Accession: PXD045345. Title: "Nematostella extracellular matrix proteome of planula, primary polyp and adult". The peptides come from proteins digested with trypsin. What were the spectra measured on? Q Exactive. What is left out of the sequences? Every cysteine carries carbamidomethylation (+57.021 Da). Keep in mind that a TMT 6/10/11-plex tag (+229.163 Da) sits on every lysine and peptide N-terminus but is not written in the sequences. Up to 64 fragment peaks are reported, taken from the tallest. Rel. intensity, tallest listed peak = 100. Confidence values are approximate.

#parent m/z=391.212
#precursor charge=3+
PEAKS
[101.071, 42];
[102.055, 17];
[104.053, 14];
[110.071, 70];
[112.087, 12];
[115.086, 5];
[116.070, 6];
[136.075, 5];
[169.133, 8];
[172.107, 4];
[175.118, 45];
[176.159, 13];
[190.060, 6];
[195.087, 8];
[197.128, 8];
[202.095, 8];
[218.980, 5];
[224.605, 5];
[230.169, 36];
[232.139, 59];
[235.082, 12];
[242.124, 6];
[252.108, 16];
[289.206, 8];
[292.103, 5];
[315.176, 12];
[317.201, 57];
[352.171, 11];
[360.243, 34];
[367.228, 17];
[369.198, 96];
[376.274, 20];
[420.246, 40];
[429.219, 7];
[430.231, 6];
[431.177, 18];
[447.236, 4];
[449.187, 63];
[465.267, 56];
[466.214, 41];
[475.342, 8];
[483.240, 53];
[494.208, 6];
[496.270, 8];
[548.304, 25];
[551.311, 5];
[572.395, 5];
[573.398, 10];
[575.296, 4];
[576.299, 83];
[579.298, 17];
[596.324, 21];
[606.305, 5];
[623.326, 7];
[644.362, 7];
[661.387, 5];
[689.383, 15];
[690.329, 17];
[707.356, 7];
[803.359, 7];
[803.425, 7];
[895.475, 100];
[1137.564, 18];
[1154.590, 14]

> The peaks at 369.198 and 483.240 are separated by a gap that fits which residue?
With a residue mass of 114.043, asparagine (N) matches the gap of 114.042.

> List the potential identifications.
SMQLNHGR, probability 0.99

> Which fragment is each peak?
369.20 -> y3 | 576.30 -> b3 | 110.07 -> immonium H | 232.14 -> y2 | 317.20 -> b1 | 483.24 -> y4 | 175.12 -> y1 | 101.07 -> immonium Q | 466.21 -> y4-NH3 | 420.25 -> a2 | 230.17 -> cleaved tag | 548.30 -> a3 | 596.32 -> y5 | 579.30 -> y5-NH3 | 252.11 -> int. NH | 689.38 -> b4 | 104.05 -> immonium M | 112.09 -> immonium R-NH3 | 352.17 -> y3-NH3 | 289.21 -> a1 | 195.09 -> int. HG | 707.36 -> y6-NH3 | 803.43 -> b5 | 242.12 -> y4++ | 430.23 -> b2-H2O | 661.39 -> a4

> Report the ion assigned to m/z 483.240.
Ion y4 is the peak at m/z 483.240: the last 4 residues (NHGR), charge 1+.

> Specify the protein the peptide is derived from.
Phosphoinositide phospholipase C (NEMVEDRAFT_v1g124290, A7SMY6), residues 491 to 498.

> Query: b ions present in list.
b1, b3, b4 and b5.

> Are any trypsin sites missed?
None.